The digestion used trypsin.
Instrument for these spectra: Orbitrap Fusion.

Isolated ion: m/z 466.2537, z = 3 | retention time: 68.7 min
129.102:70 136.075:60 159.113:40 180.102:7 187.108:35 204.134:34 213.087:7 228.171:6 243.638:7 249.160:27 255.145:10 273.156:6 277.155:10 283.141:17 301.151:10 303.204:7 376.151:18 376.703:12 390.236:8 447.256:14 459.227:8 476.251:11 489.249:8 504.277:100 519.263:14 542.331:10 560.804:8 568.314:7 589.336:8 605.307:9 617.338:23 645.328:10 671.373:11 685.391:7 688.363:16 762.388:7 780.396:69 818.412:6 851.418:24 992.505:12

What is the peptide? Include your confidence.
- YLKPDYLGGSVKG (near certain, 99%)

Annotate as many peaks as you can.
{"136.075": "Y immonium", "187.108": "y2-NH3", "204.134": "y2", "213.087": "internal PD", "228.171": "internal VK", "243.638": "y6-H2O 2+", "249.160": "a2", "277.155": "b2", "301.151": "internal GGSV", "303.204": "y3", "376.151": "internal PDY", "390.236": "y4", "447.256": "y5", "504.277": "y6", "560.804": "y11 2+", "762.388": "b6-H2O", "780.396": "b6", "992.505": "y10"}

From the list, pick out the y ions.
y2, y3, y4, y5, y6, y10 and y11.